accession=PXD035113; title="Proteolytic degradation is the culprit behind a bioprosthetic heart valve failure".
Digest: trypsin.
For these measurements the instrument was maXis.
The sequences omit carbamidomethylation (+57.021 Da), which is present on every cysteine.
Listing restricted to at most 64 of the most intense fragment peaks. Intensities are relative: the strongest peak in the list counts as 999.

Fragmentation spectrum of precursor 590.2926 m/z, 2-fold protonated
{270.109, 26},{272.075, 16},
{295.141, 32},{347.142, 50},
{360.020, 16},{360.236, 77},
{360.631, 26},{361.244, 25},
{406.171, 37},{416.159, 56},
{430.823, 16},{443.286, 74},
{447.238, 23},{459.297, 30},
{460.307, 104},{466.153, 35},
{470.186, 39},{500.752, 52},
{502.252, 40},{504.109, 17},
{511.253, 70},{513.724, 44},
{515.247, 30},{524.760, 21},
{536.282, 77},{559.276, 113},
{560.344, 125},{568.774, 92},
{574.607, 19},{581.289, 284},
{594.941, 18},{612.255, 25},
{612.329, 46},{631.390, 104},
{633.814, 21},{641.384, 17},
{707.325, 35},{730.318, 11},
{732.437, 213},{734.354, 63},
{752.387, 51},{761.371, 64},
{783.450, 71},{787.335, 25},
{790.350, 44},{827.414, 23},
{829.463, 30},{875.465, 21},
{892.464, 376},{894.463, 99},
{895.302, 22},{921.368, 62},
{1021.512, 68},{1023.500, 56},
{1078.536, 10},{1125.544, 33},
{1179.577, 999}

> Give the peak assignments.
360.236 → y3 +GKR
459.297 → y4 +V
560.344 → y5 +T
631.390 → y6 +A
732.437 → y7 +T
892.464 → y8 +C
1021.512 → y9 +E
511.253 → y9++
1078.536 → y10 +G
502.252 → y9-H2O++
270.109 → b3-H2O
581.289 → parent-H2O++
1179.577 → parent

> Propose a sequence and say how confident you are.
* TGECTATVGKR (confidence 0.99)

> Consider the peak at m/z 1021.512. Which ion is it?
m/z 1021.512 is due to y9, that is, the last 9 residues (ECTATVGKR), charge 1+.